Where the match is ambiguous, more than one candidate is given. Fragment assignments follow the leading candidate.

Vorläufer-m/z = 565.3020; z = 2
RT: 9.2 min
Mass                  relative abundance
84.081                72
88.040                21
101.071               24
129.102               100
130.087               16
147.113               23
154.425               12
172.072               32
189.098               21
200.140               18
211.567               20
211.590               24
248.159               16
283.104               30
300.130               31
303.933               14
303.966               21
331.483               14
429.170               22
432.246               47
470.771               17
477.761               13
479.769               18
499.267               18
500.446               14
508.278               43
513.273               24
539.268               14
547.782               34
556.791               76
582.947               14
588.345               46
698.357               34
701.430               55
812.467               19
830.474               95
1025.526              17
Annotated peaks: [(147.113, "y1"), (248.159, "y2"), (432.246, "y4"), (588.345, "y5"), (701.430, "y6"), (830.474, "y7"), (479.769, "y8++"), (508.278, "y9++"), (172.072, "b2"), (300.130, "b3"), (429.170, "b4"), (698.357, "b6"), (129.102, "y1-H2O"), (130.087, "y1-NH3"), (812.467, "y7-H2O"), (283.104, "b3-NH3"), (556.791, "precursor-NH3++"), (84.081, "imm. K-NH3"), (101.071, "imm. Q")]
First choice: NGQEIRPSTK
Estimated probability: 0.99
Alternative assignments: none found
PTMs: none
Explained intensity: 71%
Bonds covered: 8 of 9
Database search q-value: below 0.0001
Species: Mus musculus
Observed mass: 1128.589 Da

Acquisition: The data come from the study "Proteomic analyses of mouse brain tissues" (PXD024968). The sample was sourced from Mus musculus. Enzymatic digestion was performed using trypsin. Acquisition: HCD on Q Exactive HF.